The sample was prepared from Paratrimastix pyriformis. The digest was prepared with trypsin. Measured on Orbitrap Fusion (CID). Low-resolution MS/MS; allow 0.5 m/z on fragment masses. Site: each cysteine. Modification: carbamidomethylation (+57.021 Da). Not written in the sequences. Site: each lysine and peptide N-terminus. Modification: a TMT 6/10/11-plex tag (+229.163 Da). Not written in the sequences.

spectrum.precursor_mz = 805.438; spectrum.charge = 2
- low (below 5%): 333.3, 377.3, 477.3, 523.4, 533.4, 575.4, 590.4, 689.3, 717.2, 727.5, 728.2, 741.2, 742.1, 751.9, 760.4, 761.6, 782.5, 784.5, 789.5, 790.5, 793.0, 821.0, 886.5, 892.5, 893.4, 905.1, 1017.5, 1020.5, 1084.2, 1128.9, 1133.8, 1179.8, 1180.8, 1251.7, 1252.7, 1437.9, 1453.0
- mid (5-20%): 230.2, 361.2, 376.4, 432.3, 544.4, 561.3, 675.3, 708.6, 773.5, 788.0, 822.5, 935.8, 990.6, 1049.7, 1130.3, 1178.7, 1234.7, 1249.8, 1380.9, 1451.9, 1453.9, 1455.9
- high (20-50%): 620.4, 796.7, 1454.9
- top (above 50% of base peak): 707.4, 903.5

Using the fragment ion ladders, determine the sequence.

The 2+ precursor at m/z 805.438 corresponds to a neutral mass of 1608.861 Da.

y fragments, read from the C-terminus, starting with one water and one proton (19.018):
y1 376.4: +357.4 = K(+229.16)
y2 523.4: +147.0 = F
y3 620.4: +97.0 = P
y4 707.4: +87.0 = S
y5 822.5: +115.1 = D
y6 935.8: +113.3 = L/I
y7 1049.7: +113.9 = N
y8 1178.7: +129.0 = E
y9 1249.8: +71.1 = A
End of the y ladder to MH+: 360.1 = M with the terminal +229.16

The b series goes from the N-terminus, and its starting value is a proton (1.007):
b1 361.2: +360.2 = M with the terminal +229.16
b2 432.3: +71.1 = A
b3 561.3: +129.0 = E
b4 675.3: +114.0 = N
b6 903.5: +228.2 = perhaps D + L/I, or E + V, or M + P, or N + N (order unknown)
b7 990.6: +87.1 = S
b9 1234.7: +244.1 = perhaps D + E, or F + P, or L/I + M, or M(+15.99) + P (order unknown)
MH+ - H2O - last b ion: 357.2 = K(+229.16)

For the matched peptide, MAENLDSPFK, the calculated mass is 1608.859 Da. The masses do not tell L from I, so that choice is not read from the ladders.

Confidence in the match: almost certain
Ion assignments: y1 (376.4) | y2 (523.4) | y3 (620.4) | y4 (707.4) | y5 (822.5) | y6 (935.8) | y7 (1049.7) | y8 (1178.7) | y9 (1249.8) | b1 (361.2) | b2 (432.3) | b3 (561.3) | b4 (675.3) | b6 (903.5) | b7 (990.6) | b9 (1234.7) | b6-NH3 (886.5) | a1 (333.3) | a3 (533.4) | precursor-H2O 2+ (796.7) | y1 iso1 (377.3) | y8 iso1 (1179.8)